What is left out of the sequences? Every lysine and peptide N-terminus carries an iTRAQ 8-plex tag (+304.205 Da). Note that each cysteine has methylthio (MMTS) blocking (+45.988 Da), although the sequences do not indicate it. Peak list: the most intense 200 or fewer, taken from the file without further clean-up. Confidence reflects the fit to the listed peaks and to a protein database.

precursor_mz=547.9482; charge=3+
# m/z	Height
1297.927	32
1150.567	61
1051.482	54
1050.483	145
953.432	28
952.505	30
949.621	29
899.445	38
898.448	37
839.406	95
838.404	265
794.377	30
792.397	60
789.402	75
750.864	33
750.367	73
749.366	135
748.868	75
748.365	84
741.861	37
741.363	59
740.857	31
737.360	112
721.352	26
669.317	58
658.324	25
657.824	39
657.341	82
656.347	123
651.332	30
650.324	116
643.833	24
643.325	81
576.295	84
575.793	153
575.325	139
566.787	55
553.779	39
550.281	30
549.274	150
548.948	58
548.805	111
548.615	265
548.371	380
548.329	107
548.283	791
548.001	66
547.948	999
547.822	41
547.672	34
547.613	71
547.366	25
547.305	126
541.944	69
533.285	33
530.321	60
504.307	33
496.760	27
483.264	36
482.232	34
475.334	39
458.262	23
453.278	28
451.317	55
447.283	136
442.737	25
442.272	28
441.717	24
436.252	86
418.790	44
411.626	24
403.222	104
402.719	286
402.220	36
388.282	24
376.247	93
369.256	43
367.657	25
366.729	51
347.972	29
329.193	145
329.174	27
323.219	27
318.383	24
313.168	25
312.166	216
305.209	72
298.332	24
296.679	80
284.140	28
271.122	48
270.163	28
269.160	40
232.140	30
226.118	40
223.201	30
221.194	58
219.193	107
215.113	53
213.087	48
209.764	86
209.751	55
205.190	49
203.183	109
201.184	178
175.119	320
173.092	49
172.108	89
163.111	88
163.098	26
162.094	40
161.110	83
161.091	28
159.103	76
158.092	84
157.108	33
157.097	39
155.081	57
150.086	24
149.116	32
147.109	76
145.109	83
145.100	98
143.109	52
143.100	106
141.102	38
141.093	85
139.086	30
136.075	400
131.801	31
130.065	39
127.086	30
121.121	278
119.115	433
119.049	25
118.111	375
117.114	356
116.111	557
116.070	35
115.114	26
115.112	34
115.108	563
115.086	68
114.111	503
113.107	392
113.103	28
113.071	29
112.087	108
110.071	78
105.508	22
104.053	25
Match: MRPDTSTGYPGR, probability 0.99
Molecular formula: C62[13C]7H112N21[15N]O22S; Theoretical neutral mass: 1640.8247 Da; Error: -1.2 ppm; Matched intensity: 60%
Assigned peaks:
175.119: y1
232.140: y2
329.193: y3
650.324: y6
737.360: y7
838.404: y8
953.432: y9
1050.483: y10
436.252: b1
296.679: b2^2
402.719: b4^2
496.760: b6^2
575.793: b8^2
157.108: y1-H2O
158.092: y1-NH3
215.113: y2-NH3
312.166: y3-NH3
575.325: b2-NH3
566.787: b8-H2O^2
541.944: parent-H2O^3
547.948: parent^3
104.053: Imm-M
112.087: Imm-R-NH3
136.075: Imm-Y
305.209: whole tag
113.103: tag reporter
113.107: tag reporter
114.111: tag reporter
115.108: tag reporter
115.112: tag reporter
115.114: tag reporter
116.111: tag reporter
117.114: tag reporter
118.111: tag reporter
119.115: tag reporter
121.121: tag reporter
313.168: y3-NH3 M+1
403.222: b4^2 M+1
548.283: parent^3 M+1
548.615: parent^3 M+2
548.948: parent^3 M+3
576.295: b8^2 M+1
651.332: y6 M+1
839.406: y8 M+1
1051.482: y10 M+1

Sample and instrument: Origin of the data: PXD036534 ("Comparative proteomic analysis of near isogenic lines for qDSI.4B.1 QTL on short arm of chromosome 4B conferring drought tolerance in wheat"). The sample material stems from Triticum aestivum. Near-isogenic wheat lines differing at the drought tolerance QTL qDSI.4B.1 on chromosome 4BS (tolerant versus susceptible isolines) were grown under well-watered or drought stress conditions, and flag leaves were sampled 7 days after anthesis. Leaf proteomes were compared by iTRAQ 8-plex labelling to find proteins behind the tolerance, with three biological replicates. Conditions of this sample: strain: near-isogenic line pair qDSI.4B.1-8; material: flag leaf; time: 7 days after anthesis; fraction: 8. Proteolytic enzyme: trypsin. Recorded on Q Exactive HF.